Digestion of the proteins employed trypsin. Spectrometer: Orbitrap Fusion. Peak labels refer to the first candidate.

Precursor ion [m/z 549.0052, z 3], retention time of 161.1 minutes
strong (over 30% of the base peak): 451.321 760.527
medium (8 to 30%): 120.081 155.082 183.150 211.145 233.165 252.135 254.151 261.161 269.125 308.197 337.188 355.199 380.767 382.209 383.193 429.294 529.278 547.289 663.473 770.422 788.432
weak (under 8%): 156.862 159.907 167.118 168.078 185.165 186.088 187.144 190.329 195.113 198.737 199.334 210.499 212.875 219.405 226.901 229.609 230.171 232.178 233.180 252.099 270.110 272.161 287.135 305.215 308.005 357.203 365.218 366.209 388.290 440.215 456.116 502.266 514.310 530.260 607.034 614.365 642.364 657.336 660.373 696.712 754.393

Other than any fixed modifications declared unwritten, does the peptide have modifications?
Yes. To report: a TMTpro tag on K13.

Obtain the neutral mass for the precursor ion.
The value is 1643.994 Da, the product of (m/z − 1.00728) and 3.

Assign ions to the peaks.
{"451.32": "y1+", "663.47": "y3+", "760.53": "y4+", "380.77": "y4++", "429.29": "y5++", "186.09": "b2+", "287.14": "b3+", "547.29": "b5+", "660.37": "b6+", "788.43": "b8+", "168.08": "b2-H2O+", "269.13": "b3-H2O+", "270.11": "b3-NH3+", "382.21": "b4-H2O+", "383.19": "b4-NH3+", "529.28": "b5-H2O+", "530.26": "b5-NH3+", "642.36": "b6-H2O+", "770.42": "b8-H2O+", "155.08": "int GP", "167.12": "int PP-CO", "183.15": "int PL-CO", "195.11": "int PP", "211.15": "int PL", "233.17": "int IF-CO", "252.14": "int GPP", "254.15": "int GTI-H2O", "261.16": "int IF", "272.16": "int GTI", "308.20": "int PPL", "365.22": "int GPPL", "120.08": "imm F", "305.22": "whole tag"}

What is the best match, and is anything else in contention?
QGTIFLAGPPLVK(tmtpro), 99%